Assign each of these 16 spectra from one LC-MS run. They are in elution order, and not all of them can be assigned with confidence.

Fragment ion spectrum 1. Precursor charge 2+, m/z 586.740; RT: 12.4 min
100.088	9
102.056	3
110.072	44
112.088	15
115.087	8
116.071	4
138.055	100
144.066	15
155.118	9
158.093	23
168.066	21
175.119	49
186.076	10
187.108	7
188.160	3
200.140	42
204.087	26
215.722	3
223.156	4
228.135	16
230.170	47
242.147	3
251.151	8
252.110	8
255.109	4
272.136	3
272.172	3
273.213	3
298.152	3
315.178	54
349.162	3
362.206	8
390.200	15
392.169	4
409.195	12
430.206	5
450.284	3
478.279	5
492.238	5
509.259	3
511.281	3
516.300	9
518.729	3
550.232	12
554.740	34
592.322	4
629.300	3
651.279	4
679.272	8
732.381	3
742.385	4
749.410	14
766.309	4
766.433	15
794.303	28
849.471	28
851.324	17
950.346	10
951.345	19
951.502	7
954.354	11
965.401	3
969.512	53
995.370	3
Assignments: 175.119 y1 | 390.200 b1 | 550.232 b2 | 679.272 b3 | 794.303 b4 | 851.324 b5 | 158.093 y1-NH3 | 315.178 y3-CH4SO | 430.206 y4-CH4SO | 362.206 a1 | 651.279 a3 | 766.309 a4 | 554.740 p-CH4SO++ | 102.056 Imm-E | 112.088 Imm-R-NH3 | 230.170 intact tag
Possible peptides:
#1 [TMT6plex]-C[Carbamidomethyl]C[Carbamidomethyl]EDGM[Oxidation]R (prob. 0.85)
Calculated monoisotopic mass: 1171.4623 Da
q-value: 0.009

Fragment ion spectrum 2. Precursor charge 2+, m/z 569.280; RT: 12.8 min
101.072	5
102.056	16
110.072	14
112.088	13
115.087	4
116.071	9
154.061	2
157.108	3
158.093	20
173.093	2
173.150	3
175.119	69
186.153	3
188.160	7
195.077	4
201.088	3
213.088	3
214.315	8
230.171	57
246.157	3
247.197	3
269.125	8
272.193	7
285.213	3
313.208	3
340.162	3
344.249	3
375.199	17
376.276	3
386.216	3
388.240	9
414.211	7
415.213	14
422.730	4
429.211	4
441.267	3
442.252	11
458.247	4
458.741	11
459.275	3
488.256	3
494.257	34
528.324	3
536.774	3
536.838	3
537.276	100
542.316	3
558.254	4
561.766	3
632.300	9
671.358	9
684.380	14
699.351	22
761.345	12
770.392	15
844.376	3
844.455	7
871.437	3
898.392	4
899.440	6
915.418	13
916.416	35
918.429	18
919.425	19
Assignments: -
Possible peptides: no peptide assigned

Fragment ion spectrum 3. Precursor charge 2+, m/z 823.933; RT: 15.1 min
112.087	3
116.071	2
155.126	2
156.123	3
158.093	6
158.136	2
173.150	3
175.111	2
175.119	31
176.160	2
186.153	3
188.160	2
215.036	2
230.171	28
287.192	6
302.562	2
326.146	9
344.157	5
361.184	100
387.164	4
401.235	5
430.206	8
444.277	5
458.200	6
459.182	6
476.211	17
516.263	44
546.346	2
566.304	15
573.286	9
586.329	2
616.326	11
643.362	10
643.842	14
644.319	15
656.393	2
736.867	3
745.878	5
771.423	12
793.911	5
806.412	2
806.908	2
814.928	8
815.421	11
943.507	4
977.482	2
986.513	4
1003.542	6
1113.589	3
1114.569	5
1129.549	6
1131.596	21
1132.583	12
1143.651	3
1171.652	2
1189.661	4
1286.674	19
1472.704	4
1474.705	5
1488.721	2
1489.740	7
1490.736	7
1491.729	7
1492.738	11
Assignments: -
Possible peptides: no confident match

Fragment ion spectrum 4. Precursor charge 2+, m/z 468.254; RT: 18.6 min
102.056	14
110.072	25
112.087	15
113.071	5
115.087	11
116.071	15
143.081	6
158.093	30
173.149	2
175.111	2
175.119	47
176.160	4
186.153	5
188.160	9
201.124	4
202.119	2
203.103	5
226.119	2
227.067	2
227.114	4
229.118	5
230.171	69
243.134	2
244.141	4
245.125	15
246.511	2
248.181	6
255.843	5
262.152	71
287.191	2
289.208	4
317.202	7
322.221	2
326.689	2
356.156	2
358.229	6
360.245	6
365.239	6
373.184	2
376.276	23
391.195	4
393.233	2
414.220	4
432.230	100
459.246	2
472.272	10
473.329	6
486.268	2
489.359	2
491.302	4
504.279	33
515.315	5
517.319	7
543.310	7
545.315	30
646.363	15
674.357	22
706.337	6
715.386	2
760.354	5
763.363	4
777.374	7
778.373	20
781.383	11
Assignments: -
Possible peptides: none found

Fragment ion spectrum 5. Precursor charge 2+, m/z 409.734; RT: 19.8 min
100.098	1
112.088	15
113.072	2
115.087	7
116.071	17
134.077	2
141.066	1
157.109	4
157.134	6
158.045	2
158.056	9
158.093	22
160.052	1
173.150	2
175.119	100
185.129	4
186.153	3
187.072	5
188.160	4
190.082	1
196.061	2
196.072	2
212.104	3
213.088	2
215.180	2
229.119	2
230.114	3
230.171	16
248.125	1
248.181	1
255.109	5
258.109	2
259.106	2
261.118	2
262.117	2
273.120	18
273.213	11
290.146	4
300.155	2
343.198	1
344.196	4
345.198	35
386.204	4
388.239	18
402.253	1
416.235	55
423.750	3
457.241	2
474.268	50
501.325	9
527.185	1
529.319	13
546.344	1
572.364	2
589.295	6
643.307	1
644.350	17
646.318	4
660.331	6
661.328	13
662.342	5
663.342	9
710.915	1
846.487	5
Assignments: -
Possible peptides: none found

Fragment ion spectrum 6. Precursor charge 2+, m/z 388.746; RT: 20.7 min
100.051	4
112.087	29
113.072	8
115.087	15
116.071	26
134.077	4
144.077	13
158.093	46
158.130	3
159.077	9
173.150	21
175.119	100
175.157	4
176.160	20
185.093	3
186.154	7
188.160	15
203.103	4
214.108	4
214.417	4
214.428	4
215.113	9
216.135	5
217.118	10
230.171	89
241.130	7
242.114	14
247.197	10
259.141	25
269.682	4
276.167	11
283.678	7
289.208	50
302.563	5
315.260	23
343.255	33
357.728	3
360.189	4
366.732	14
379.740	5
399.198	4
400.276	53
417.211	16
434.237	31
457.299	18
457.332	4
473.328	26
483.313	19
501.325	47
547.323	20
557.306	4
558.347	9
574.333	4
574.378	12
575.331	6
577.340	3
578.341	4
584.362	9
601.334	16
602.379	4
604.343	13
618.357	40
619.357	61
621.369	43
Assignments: -
Possible peptides: no confident match

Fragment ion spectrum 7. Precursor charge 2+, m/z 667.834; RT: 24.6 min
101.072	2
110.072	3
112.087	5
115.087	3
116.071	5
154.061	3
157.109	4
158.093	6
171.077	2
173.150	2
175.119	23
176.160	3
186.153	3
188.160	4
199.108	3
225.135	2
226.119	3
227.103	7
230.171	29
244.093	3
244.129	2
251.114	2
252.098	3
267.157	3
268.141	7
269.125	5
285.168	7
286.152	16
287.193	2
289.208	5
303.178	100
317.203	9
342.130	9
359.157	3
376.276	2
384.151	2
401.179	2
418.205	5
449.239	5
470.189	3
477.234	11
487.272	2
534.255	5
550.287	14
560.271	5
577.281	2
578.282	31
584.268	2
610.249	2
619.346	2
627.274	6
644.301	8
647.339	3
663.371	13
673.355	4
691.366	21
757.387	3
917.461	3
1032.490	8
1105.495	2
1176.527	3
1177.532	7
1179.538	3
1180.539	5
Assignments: 175.119 y1 | 303.178 y2 | 418.205 y3 | 644.301 y5 | 317.203 b1 | 691.366 b4 | 917.461 b6 | 1032.490 b7 | 157.109 y1-H2O | 158.093 y1-NH3 | 285.168 y2-H2O | 286.152 y2-NH3 | 401.179 y3-NH3 | 627.274 y5-NH3 | 673.355 b4-H2O | 289.208 a1 | 663.371 a4 | 199.108 int PE-CO | 227.103 int PE | 244.093 int DQ | 342.130 int PED | 470.189 int PEDQ | 101.072 Imm-Q | 112.087 Imm-R-NH3 | 230.171 intact tag
Possible peptides:
#1 [TMT6plex]-SPNYPEDQR (prob. 0.50)
#2 [TMT6plex]-SPNPYEDQR (prob. 0.05)
The peaks leave doubt about the order of one residue pair.

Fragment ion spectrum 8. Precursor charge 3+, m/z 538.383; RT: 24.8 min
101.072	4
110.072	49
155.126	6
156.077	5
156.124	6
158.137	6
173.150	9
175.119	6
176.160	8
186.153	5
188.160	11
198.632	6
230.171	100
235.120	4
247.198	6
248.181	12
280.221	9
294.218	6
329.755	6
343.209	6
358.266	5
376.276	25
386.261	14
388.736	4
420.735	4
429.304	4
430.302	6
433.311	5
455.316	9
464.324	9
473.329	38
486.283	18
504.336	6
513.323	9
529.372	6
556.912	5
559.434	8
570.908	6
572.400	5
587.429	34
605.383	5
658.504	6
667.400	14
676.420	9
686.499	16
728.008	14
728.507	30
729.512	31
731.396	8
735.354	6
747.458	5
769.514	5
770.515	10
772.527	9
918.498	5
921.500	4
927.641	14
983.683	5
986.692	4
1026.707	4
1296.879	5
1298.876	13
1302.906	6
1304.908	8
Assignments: -
Possible peptides: unassigned

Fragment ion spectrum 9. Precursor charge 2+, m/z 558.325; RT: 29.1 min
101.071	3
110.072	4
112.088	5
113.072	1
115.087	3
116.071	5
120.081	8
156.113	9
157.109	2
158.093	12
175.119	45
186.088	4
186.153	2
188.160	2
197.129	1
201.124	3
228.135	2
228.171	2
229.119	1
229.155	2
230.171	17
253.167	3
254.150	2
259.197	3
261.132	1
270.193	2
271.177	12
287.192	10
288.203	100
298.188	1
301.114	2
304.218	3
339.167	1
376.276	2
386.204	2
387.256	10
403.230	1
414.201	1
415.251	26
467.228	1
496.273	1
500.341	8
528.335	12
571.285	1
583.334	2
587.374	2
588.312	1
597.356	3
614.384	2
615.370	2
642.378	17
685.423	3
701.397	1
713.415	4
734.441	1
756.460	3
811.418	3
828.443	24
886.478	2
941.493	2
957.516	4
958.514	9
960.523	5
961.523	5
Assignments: 175.119 y1 | 288.203 y2 | 403.230 y3 | 588.312 y5 | 528.335 b4 | 642.378 b5 | 713.415 b6 | 828.443 b7 | 157.109 y1-H2O | 158.093 y1-NH3 | 270.193 y2-H2O | 271.177 y2-NH3 | 386.204 y3-NH3 | 571.285 y5-NH3 | 811.418 b7-NH3 | 500.341 a4 | 614.384 a5 | 685.423 a6 | 186.088 int AN | 201.124 int DI-CO | 228.135 int VGA | 229.119 int DI | 301.114 int NAD | 414.201 int NADI | 112.088 Imm-R-NH3 | 230.171 intact tag
Possible peptides:
#1 [TMT6plex]-AVGANADIR (prob. 0.25)
#2 [TMT6plex]-AVGNAADIR (prob. 0.25)
The peaks leave doubt about the order of one residue pair.

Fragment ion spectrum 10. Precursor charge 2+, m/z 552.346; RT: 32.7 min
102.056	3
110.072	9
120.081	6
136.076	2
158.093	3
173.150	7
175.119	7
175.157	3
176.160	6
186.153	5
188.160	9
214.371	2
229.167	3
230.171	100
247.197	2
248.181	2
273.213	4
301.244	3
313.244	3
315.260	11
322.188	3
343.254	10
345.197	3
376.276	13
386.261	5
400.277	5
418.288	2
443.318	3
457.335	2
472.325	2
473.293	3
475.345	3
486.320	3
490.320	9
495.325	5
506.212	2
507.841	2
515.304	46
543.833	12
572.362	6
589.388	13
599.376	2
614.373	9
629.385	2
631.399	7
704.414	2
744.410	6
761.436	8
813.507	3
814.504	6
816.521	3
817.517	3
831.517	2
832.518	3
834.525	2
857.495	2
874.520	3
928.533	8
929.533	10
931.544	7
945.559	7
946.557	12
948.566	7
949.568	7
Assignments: -
Possible peptides: unassigned

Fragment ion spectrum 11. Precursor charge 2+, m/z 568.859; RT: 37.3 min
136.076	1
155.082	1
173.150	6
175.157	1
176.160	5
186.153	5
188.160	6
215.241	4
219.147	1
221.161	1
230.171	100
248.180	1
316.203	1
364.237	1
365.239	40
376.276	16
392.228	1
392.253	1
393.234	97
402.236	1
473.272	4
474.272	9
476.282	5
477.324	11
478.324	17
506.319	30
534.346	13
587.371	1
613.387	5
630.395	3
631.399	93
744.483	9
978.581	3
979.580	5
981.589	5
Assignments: -
Possible peptides: not identified

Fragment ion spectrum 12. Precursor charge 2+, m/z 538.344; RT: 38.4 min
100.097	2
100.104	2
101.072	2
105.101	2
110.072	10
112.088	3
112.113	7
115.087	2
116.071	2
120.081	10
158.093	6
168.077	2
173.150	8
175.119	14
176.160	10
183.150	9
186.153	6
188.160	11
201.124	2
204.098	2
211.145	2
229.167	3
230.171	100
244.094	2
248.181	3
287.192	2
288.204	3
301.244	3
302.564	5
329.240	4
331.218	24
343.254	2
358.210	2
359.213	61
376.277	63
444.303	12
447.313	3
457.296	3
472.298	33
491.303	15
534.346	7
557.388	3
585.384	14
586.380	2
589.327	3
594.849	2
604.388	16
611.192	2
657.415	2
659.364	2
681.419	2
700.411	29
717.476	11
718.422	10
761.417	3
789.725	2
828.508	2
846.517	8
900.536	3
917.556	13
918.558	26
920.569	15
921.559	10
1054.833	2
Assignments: -
Possible peptides: unknown

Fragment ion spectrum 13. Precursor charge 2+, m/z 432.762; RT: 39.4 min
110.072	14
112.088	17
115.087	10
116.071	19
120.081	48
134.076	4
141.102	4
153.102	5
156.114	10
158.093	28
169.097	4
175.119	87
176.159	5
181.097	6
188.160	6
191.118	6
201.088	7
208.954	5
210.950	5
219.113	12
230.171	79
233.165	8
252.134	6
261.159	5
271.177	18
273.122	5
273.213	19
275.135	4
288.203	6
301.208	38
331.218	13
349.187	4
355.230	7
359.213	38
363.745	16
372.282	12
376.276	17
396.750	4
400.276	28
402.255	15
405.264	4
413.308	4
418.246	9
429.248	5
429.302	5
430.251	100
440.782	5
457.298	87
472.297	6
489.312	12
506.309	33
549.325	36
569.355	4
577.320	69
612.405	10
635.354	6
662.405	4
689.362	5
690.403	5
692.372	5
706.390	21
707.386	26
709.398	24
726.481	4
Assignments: -
Possible peptides: unassigned

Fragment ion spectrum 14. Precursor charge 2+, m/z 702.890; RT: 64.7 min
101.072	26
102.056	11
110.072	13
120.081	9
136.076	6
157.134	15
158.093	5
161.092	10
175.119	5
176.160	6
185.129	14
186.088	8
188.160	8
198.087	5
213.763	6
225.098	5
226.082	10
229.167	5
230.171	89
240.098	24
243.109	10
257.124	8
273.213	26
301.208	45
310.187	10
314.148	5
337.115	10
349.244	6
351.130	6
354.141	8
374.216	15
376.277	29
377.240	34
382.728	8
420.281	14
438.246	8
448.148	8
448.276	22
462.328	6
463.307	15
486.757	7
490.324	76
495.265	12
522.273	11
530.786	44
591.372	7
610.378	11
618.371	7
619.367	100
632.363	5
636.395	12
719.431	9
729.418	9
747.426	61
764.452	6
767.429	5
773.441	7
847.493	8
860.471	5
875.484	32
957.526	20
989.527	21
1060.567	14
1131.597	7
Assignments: -
Possible peptides: none found

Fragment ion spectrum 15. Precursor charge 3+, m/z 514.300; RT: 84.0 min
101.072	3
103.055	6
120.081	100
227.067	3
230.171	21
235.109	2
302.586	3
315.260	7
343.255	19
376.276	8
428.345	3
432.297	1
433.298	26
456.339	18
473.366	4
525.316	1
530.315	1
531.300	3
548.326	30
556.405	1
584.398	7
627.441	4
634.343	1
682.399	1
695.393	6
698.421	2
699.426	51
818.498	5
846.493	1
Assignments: -
Possible peptides: no peptide assigned

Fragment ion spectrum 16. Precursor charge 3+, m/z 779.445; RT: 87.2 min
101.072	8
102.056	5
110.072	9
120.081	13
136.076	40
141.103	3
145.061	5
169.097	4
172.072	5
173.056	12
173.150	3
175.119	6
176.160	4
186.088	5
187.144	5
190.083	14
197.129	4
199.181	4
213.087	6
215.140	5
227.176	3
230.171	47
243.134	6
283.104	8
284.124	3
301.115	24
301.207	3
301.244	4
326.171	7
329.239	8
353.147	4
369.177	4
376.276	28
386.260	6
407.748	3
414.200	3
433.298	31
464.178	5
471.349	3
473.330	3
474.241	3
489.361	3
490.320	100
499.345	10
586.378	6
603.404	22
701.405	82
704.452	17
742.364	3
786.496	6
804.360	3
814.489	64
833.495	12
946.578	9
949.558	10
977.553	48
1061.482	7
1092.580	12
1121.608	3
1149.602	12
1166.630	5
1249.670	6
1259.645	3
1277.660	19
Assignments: -
Possible peptides: not identified
A peptide near this m/z would explain some peaks: [TMT6plex]-VGLSDLYNGQILETIGGK[TMT6plex], charge 3, m/z 779.12; its peaks: 376.276 y1 | 386.260 b2 | 433.298 y2 | 490.320 y3 | 499.345 b3 | 586.378 b4 | 603.404 y4 | 701.405 b5 | 704.452 y5 | 814.489 b6 | 833.495 y6 | 946.578 y7 | 977.553 b7

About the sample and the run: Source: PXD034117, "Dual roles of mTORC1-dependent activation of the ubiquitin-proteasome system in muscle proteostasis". The sample originates from Mus musculus. The sample: material: skeletal muscle. Proteins were digested with trypsin. Source instrument: Q Exactive HF.